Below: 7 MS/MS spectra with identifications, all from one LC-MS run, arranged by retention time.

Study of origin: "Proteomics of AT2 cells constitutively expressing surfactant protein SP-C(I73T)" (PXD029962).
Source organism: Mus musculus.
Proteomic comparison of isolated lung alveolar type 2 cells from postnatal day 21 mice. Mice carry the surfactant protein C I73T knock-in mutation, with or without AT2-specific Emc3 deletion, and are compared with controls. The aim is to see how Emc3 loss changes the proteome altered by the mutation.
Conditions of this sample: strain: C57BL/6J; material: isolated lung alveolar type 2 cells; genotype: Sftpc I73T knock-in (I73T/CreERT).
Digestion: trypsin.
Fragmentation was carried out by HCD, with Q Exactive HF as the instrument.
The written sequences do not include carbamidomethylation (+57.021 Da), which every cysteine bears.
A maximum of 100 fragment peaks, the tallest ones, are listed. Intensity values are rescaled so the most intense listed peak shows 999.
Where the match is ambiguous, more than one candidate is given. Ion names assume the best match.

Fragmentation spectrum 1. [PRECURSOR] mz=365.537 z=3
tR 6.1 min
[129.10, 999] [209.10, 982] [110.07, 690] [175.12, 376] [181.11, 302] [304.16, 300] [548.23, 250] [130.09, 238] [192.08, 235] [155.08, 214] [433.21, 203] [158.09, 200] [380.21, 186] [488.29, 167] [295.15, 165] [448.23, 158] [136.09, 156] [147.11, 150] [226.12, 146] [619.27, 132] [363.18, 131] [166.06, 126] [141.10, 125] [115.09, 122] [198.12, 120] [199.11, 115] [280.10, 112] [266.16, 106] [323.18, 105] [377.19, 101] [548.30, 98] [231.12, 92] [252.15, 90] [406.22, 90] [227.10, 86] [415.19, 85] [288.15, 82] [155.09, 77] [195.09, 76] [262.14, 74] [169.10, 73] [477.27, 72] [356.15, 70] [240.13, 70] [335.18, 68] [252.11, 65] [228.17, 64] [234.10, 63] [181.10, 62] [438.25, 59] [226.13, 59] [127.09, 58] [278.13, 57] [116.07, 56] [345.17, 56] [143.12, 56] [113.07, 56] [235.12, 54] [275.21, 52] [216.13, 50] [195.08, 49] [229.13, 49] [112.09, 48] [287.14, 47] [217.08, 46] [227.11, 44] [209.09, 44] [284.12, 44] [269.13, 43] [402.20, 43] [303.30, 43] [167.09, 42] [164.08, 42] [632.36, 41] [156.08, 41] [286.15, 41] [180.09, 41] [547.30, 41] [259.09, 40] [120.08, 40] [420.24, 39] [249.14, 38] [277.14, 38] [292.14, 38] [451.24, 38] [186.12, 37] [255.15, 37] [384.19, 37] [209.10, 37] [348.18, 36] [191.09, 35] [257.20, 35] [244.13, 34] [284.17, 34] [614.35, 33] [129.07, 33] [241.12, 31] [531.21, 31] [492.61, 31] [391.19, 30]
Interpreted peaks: y1 +K = 147.11; y2 +D = 262.14; y4 +SK = 477.27; y5 +A = 548.30; b2 +HA = 209.10; b4 +PA = 377.19; b5 +A = 448.23; b6 +V = 547.30; y1-H2O = 129.10; y1-NH3 = 130.09; y2-H2O = 244.13; b2-H2O = 191.09; b3-H2O = 288.15; a2 = 181.11; a5 = 420.24; internal-APA = 240.13; internal-ASKD = 402.20; imm. H = 110.07
Sequence: HAPAAVASKDK
How sure: 0.98
Theoretical neutral mass: 1093.5880 Da; Organism: Mus musculus
Apparently also in the isolation window: KHGGPADEER [z=3] - y1 = 175.12; b2 = 266.16; y2 = 304.16; b3 = 323.18; b4 = 380.21; y3 = 433.21; y4 = 548.23; y5 = 619.27

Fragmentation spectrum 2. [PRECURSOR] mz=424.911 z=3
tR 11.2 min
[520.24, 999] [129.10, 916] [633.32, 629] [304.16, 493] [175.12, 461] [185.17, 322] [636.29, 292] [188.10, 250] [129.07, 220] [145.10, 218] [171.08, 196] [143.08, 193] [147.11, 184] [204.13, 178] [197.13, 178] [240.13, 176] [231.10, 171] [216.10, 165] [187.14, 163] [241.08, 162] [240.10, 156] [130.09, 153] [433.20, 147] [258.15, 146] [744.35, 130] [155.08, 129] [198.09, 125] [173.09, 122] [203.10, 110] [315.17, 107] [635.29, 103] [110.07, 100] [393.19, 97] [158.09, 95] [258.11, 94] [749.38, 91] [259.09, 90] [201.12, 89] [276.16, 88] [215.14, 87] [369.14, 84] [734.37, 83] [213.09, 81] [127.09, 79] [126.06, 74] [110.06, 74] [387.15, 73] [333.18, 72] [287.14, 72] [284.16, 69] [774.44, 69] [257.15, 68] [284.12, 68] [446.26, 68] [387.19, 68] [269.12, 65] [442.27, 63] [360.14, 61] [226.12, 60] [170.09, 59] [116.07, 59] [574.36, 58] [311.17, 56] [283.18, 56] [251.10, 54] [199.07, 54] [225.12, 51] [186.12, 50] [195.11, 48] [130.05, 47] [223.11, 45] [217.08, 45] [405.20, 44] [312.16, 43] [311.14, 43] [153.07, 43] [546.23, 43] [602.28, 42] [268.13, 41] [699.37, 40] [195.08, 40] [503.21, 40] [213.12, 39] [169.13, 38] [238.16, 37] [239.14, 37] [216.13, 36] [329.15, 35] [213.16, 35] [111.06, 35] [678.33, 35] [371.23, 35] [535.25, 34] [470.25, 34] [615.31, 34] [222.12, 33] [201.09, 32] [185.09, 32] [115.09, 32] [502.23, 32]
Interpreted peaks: y1 +K = 147.11; y2 +G = 204.13; y3 +E = 333.18; y4 +I = 446.26; y5 +K = 574.36; y7 +AE = 774.44; b3 +LKE = 371.23; b6 +QAE = 699.37; y1-H2O = 129.10; y1-NH3 = 130.09; y2-H2O = 186.12; y3-H2O = 315.17
Sequence: LKEQAEKIEGK
How sure: 0.90
Theoretical neutral mass: 1271.7085 Da; Organism: Mus musculus

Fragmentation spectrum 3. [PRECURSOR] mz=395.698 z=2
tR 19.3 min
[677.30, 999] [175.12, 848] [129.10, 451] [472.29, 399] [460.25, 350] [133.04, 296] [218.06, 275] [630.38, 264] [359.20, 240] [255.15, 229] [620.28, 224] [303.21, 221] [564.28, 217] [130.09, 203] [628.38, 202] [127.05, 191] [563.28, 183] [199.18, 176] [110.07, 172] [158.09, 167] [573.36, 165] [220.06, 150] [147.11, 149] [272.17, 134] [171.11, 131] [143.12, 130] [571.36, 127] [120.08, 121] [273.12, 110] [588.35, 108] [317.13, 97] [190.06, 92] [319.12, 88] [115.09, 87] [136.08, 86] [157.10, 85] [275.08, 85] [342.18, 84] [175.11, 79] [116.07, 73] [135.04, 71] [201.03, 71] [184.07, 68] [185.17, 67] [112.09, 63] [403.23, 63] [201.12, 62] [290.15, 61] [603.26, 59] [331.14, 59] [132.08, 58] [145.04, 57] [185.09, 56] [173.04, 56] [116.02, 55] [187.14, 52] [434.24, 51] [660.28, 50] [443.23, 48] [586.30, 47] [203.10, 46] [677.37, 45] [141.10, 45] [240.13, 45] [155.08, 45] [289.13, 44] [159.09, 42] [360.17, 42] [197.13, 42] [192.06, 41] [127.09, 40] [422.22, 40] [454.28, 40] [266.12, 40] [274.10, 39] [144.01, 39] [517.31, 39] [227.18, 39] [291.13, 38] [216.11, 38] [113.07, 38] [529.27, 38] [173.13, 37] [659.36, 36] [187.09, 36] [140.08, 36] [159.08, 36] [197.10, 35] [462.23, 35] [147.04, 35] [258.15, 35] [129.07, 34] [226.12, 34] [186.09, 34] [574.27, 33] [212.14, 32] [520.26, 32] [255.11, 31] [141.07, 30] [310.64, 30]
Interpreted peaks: y1 +R = 175.12; y2 +D = 290.15; y3 +L = 403.23; y4 +G = 460.25; y5 +C = 620.28; y5++ = 310.64; y6 +G = 677.30; b2 +IG = 171.11; b3 +C = 331.14; y1-NH3 = 158.09; y2-NH3 = 273.12; y4-NH3 = 443.23; y5-NH3 = 603.26; y6-NH3 = 660.28; a2 = 143.12; internal-GCG = 275.08; imm. R-NH3 = 112.09; imm. C(cam) = 133.04
Sequence: IGCGLDR
How sure: 0.99
Theoretical neutral mass: 789.3803 Da; Organism: Mus musculus

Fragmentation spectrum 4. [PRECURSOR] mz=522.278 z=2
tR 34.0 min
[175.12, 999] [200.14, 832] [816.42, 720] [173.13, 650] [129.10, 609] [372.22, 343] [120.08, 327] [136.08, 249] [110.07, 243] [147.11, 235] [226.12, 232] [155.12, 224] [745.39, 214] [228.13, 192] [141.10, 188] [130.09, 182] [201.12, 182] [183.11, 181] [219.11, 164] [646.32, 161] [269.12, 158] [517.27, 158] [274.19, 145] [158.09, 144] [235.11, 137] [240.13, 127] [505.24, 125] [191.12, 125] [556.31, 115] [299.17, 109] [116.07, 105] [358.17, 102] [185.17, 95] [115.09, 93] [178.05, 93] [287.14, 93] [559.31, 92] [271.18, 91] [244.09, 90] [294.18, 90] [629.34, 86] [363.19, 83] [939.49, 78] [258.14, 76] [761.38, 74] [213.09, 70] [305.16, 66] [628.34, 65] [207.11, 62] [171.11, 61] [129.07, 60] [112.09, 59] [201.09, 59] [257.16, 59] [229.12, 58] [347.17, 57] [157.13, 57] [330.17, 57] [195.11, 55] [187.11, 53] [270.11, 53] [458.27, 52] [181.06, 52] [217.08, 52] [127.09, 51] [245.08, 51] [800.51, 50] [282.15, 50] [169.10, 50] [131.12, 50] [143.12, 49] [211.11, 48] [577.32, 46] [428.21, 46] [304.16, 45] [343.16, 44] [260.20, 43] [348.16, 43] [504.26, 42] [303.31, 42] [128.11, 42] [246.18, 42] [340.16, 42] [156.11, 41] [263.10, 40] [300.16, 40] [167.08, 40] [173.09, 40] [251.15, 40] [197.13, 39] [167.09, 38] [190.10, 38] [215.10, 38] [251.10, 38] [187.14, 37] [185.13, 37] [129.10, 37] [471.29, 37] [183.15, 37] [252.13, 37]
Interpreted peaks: y1 +R = 175.12; y2 +V = 274.19; y4 +NE = 517.27; y5 +E = 646.32; y6 +V = 745.39; y7 +A = 816.42; b2 +NI = 228.13; b3 +A = 299.17; y1-NH3 = 158.09; y2-NH3 = 257.16; b2-NH3 = 211.11; b3-NH3 = 282.15; a2 = 200.14; a3 = 271.18; internal-AVE = 300.16; internal-VEN = 343.16; imm. R-NH3 = 112.09
Sequence: NIAVENEVR
How sure: 0.99
Theoretical neutral mass: 1042.5407 Da; Organism: Mus musculus

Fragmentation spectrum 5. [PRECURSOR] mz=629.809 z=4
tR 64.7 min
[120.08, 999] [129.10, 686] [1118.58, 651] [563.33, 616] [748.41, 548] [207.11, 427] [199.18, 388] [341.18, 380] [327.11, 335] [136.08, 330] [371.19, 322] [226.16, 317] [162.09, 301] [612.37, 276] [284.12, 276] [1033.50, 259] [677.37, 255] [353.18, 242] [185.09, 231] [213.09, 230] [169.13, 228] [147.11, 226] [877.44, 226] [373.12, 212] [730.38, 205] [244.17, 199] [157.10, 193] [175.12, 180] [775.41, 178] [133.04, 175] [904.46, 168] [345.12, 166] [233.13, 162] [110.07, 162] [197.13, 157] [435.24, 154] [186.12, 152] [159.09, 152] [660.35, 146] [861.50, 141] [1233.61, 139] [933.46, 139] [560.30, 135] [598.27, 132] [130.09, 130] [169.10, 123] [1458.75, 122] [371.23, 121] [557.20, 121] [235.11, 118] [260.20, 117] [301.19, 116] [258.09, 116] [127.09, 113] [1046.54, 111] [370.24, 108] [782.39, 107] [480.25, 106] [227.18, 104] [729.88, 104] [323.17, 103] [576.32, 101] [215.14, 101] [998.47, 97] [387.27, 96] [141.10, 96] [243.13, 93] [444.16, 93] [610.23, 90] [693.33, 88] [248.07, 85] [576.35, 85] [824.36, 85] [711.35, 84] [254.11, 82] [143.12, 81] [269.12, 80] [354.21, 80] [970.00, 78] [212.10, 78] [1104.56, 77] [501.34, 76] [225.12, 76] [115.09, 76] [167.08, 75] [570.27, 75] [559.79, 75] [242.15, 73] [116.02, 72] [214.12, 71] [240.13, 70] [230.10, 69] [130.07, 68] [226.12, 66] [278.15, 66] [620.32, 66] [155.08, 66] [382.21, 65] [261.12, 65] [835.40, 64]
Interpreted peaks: y1 +K = 147.11; y4 +PYR = 563.33; y5 +N = 677.37; y6 +A = 748.41; y7 +I = 861.50; y8+++ +C = 341.18; y9 +P = 1118.58; y9++ = 559.79; y10 +D = 1233.61; y12 +PK = 1458.75; y12++ = 729.88; b2 +FS = 235.11; y1-H2O = 129.10; y1-NH3 = 130.09; y5-NH3 = 660.35; a2 = 207.11; internal-PDA = 284.12; internal-PSC-H2O = 327.11; internal-PSC = 345.12; internal-CPD = 373.12; internal-CPDA = 444.16; internal-PDAPV = 480.25; internal-PSCPD = 557.20; internal-PKDPC = 598.27; internal-PKDPCI = 711.35; imm. F = 120.08; imm. C(cam) = 133.04; imm. Y = 136.08
Sequence: FSPSCPDAPVPKDPCIANPYRK
How sure: 0.90
Theoretical neutral mass: 2515.1988 Da; Organism: Mus musculus

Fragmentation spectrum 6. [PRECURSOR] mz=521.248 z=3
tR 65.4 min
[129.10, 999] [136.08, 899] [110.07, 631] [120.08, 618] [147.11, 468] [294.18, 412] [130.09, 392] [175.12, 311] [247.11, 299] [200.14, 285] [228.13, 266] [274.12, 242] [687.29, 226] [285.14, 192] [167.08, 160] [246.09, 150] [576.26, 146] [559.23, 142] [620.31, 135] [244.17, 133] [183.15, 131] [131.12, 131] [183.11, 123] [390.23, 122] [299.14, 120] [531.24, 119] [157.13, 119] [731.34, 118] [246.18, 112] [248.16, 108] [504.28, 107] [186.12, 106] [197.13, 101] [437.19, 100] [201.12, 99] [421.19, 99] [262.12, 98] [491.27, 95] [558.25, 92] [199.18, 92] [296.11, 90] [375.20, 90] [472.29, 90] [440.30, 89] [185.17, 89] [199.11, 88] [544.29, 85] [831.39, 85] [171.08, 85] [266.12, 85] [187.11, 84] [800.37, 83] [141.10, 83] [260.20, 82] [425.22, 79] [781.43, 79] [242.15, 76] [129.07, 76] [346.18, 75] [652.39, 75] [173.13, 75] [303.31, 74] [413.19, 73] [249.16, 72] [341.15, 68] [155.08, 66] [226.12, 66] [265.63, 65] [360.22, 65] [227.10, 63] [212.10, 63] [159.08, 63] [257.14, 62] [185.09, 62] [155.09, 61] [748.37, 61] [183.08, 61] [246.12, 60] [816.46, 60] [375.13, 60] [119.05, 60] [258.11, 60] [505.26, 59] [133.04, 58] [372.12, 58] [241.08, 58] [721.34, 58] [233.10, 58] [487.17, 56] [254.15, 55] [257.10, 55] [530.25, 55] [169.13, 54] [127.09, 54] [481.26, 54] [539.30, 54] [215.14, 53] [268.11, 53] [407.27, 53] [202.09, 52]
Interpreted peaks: y1 +K = 147.11; y2 +T = 248.16; y4 +AA = 390.23; y5 +D = 505.26; y7 +TD = 721.34; b2 +LC = 274.12; b3 +Y = 437.19; y1-H2O = 129.10; y1-NH3 = 130.09; y4-NH3++ = 187.11; y9-H2O = 831.39; a2 = 246.12; internal-IGA = 242.15; internal-DAA = 258.11; internal-CYY = 487.17; imm. C(cam) = 133.04; imm. Y = 136.08
Sequence: LCYYIGATDDAATK
How sure: 0.99
Theoretical neutral mass: 1560.7130 Da; Organism: Mus musculus

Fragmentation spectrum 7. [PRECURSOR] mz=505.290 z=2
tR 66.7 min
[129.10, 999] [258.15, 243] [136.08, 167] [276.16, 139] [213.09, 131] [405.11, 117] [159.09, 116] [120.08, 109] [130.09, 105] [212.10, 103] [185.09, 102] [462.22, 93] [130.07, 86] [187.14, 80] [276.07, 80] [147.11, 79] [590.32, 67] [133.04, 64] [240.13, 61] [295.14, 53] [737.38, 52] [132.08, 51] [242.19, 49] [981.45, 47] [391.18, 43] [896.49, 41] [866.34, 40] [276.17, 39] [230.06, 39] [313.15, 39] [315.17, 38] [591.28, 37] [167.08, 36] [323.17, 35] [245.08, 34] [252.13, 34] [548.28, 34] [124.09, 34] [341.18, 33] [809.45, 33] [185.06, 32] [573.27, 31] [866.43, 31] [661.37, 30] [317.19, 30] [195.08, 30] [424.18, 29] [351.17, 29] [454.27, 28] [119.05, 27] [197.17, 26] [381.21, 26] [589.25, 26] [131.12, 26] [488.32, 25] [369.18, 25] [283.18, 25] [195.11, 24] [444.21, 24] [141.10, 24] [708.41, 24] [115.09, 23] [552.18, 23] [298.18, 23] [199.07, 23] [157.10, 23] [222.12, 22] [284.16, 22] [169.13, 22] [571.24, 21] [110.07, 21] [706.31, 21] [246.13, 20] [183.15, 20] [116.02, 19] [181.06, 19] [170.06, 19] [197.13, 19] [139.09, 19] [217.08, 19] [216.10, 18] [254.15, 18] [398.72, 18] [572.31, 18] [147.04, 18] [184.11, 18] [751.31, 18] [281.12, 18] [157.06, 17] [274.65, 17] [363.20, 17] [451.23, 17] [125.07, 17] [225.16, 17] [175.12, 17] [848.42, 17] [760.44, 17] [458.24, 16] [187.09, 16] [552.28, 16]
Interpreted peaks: y1 +R = 175.12; y4 +LLS = 488.32; y6 +GY = 708.41; y7 +T = 809.45; y8 +S = 896.49; y5-H2O++ = 317.19; b3-H2O = 284.16; b4-H2O = 341.18; imm. Y = 136.08
Sequence: ISTGYLLSR
How sure: 0.90
Theoretical neutral mass: 1008.5604 Da; Organism: Mus musculus